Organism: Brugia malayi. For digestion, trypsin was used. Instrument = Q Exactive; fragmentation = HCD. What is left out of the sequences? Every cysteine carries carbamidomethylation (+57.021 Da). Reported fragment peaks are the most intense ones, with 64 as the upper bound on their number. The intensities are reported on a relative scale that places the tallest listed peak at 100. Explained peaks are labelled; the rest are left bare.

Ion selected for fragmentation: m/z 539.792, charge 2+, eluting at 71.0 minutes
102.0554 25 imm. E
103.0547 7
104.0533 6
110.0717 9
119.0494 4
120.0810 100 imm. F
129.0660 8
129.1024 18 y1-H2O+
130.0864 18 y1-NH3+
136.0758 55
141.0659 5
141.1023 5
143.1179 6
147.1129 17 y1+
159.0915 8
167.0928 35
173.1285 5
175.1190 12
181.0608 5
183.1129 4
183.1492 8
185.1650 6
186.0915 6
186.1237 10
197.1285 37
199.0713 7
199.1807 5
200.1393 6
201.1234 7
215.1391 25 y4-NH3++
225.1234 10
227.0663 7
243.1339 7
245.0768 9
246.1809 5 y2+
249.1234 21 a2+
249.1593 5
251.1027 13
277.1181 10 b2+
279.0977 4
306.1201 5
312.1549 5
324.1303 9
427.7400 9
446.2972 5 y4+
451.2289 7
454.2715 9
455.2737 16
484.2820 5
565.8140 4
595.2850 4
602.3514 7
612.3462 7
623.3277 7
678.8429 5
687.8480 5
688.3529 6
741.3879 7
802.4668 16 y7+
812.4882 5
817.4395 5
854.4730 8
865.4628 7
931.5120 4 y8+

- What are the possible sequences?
  FENLESLVK
Match confidence: 99%

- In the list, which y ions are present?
  y1, y2, y4, y7 and y8.